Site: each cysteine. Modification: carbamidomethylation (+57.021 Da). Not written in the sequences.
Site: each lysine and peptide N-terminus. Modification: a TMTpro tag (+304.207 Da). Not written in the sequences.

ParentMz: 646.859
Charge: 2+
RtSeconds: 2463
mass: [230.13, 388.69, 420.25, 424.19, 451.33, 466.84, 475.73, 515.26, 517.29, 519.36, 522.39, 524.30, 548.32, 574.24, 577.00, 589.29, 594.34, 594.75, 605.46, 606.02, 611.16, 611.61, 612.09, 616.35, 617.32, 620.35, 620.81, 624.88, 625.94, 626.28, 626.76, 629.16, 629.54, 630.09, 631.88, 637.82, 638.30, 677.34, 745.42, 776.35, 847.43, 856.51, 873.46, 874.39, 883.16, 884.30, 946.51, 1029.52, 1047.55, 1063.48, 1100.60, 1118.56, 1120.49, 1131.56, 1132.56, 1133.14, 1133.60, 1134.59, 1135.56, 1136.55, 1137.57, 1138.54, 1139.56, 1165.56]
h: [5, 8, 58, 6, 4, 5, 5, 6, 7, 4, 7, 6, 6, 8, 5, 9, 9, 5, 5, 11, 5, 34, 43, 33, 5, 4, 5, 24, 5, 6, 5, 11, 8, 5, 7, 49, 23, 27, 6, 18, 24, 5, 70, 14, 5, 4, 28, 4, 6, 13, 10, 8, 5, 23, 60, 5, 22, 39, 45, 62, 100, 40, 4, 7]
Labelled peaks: 420.25 = b_1+; 517.29 = y_5+; 548.32 = b_2+; 616.35 = y_6+; 617.32 = y_6+ M+1; 637.82 = parent-H2O++; 677.34 = b_3+; 745.42 = y_7+; 776.35 = b_4+; 847.43 = b_5+; 856.51 = y_8-NH3+; 873.46 = y_8+; 874.39 = y_8+ M+1; 946.51 = b_6+; 1029.52 = b_7-H2O+; 1047.55 = b_7+; 1100.60 = b_8-H2O+; 1118.56 = b_8+
Candidates:
* DQEVAVTAR (confidence 99%)
Mods: only the fixed ones
Calculated mass: 1291.7057 Da
Matched intensity: 34%
Backbone bonds with an ion: 8 of 8
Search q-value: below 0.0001

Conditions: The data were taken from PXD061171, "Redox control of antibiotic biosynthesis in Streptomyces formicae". Organism: Streptomyces formicae. Digest: trypsin. Instrument = Orbitrap Eclipse; fragmentation = CID. Fragment tolerance: 0.5 m/z.